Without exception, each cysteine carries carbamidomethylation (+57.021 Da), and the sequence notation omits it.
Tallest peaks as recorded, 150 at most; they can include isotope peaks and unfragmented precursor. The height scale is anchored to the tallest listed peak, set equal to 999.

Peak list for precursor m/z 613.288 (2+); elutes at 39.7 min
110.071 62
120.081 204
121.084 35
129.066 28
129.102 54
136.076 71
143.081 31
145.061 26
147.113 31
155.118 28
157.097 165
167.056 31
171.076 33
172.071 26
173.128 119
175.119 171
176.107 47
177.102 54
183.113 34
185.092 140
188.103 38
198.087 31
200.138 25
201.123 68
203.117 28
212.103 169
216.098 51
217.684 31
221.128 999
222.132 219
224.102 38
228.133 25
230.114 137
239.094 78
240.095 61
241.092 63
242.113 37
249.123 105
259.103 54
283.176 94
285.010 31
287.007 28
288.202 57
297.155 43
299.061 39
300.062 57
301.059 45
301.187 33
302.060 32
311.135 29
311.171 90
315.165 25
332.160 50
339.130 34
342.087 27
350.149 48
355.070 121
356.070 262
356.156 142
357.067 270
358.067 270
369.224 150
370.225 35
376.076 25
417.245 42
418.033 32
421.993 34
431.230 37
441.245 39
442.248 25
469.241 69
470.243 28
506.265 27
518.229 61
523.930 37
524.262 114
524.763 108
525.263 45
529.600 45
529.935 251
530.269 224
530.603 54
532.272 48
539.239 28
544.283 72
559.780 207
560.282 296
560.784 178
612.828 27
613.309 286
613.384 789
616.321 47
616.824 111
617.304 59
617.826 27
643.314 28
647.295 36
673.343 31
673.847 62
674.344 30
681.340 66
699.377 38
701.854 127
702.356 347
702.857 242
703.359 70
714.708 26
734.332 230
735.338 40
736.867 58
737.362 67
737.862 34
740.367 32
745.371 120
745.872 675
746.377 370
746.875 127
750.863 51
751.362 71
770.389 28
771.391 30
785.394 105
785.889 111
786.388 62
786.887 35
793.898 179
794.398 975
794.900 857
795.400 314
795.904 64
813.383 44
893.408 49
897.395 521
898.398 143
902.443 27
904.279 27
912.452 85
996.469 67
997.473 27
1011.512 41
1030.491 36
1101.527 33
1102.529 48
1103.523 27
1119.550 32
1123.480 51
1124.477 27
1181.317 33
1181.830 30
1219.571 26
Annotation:
175.12: y1
288.20: y2
417.25: y3
532.27: y4
647.30: y5
734.33: y6
897.40: y7
996.47: y8
129.07: b2
230.11: b3
212.10: b3-H2O
311.17: b4-H2O
136.08: imm(Y)
735.34: y6 isotope
898.40: y7 isotope
997.47: y8 isotope
Possible sequences:
  GATVYSDDEIR 90%
PTMs: none
Molecular formula: C51H80N14O21
Bonds covered: 9 of 10
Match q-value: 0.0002
Organism: Phaffia rhodozyma
Precursor neutral mass: 1224.561 Da
Order not shown by the fragments: G1-A2

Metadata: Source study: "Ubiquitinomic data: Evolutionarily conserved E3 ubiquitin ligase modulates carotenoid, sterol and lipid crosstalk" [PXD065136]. The sample derives from Phaffia rhodozyma. The sample: strain: CBS 6938; genotype: wild type; material: cells; time: 12 h culture; extract: K-ε-GG ubiquitin remnant peptide enrichment. The enzyme used for digestion was trypsin. These are HCD spectra acquired on Q Exactive HF-X.